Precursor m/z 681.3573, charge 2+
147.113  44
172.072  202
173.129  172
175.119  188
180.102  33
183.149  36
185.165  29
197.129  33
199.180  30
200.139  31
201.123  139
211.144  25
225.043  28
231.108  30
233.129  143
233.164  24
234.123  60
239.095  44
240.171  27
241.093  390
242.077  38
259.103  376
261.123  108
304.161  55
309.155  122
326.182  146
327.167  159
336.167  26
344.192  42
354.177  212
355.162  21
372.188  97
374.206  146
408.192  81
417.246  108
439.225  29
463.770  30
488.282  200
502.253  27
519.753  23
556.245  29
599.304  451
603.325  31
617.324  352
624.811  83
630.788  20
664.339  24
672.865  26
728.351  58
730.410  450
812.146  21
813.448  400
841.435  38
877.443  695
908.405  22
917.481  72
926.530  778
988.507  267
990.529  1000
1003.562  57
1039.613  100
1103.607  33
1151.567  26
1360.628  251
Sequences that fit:
* GNSIIM(+15.99)LEALER	99%
PTMs: oxidation on M6; Molecular formula: C57H100N16O20S; Monoisotopic mass: 1360.7021 Da; Precursor mass error: -1.5 ppm; Intensity explained: 68%; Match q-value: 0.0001; Organism: Mus musculus; Precursor neutral mass: 1360.700 Da; Order taken from the database: G1-N2
What each peak is: {"b(2)": 172.07, "internal SI-CO": 173.13, "y(1)": 175.12, "internal SI": 201.12, "a(3)": 231.11, "b(3)-H2O": 241.09, "b(3)-NH3": 242.08, "b(3)": 259.10, "y(2)": 304.16, "a(4)": 344.19, "b(4)-H2O": 354.18, "b(4)-NH3": 355.16, "b(4)": 372.19, "y(3)": 417.25, "y(7)++": 439.23, "y(4)": 488.28, "y(5)": 617.32, "y(6)": 730.41, "y(7)-CH4SO": 813.45, "y(7)": 877.44, "y(8)-CH4SO": 926.53, "y(8)": 990.53, "y(9)-CH4SO": 1039.61, "y(9)": 1103.61}

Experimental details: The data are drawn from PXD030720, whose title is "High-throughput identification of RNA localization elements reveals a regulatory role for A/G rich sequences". Species: Mus musculus. Experimental condition: material: RNA pull-down eluate from differentiated neuronal cell lysate; extract: desthiobiotinylated RNA affinity purification. Digestion protease: trypsin. The data come from Q Exactive HF. Where isotope peaks gave a fragment's charge, it was converted to its singly charged m/z.